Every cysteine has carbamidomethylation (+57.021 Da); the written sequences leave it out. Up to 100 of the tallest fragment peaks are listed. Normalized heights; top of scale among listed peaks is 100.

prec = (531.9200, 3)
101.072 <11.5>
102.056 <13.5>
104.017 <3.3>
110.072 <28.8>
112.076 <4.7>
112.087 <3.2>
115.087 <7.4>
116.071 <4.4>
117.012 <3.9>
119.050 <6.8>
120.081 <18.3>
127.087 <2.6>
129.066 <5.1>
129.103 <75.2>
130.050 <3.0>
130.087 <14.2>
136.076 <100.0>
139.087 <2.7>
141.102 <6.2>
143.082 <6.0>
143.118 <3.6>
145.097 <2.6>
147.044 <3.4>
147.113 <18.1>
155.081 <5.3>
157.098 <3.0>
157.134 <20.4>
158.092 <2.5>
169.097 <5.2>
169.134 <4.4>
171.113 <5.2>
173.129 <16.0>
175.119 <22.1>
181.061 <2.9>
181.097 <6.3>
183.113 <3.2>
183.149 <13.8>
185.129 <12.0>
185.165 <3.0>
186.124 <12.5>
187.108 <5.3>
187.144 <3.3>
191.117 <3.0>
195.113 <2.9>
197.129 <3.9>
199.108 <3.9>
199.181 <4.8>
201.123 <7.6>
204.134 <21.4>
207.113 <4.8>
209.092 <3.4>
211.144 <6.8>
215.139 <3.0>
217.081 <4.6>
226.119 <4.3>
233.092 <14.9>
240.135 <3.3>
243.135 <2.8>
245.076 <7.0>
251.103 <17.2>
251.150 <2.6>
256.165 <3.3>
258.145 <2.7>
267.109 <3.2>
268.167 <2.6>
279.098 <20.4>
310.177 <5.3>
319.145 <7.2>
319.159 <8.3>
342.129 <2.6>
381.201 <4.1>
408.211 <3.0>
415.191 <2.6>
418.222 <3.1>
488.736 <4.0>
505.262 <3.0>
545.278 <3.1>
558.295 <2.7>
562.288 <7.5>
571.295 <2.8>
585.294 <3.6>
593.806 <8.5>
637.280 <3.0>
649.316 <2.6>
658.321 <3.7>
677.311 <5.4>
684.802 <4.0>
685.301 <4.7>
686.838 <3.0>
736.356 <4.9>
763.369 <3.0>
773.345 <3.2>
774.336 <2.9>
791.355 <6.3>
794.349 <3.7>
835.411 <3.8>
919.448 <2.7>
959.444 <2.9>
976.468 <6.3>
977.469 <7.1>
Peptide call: YDEPLGKNDGSVN[Deamidated]GK (confidence 0.99)
Elemental formula: C67H104N18O27
Monoisotopic mass: 1592.7318 Da
Precursor mass error: +4.0 ppm
Share of listed intensity explained: 48%
Protein: Tubulin-folding cofactor B (TBCB, Q99426)
Species: Homo sapiens
Observed mass: 1592.738 Da
Fragment matches: 147.113 y1 +K | 204.134 y2 +G | 319.159 y3 +N[Deamidated] | 505.262 y5 +SV | 562.288 y6 +G | 677.311 y7 +D | 791.355 y8 +N | 919.448 y9 +K | 976.468 y10 +G | 488.736 y10^2+ | 545.278 y11^2+ +L | 593.806 y12^2+ +P | 658.321 y13^2+ +E | 279.098 b2 +YD | 129.103 y1-H2O | 130.087 y1-NH3 | 186.124 y2-H2O | 187.108 y2-NH3 | 773.345 y8-H2O | 959.444 y10-NH3 | 585.294 y12-NH3^2+ | 649.316 y13-H2O^2+ | 251.103 a2 | 268.167 int PLG | 342.129 int DEP | 415.191 int GKND | 102.056 imm. E | 136.076 imm. Y | 977.469 y10 iso1

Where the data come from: The sample was taken from Homo sapiens. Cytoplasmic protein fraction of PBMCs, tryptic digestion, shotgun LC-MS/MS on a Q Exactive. The sample: material: peripheral blood mononuclear cells; treatment: inflammatory stimulation; extract: cytoplasmic protein fraction; method: Q Exactive, shotgun LC-MS/MS. Proteolysis was carried out with trypsin. The technique used to fragment the peptides was HCD.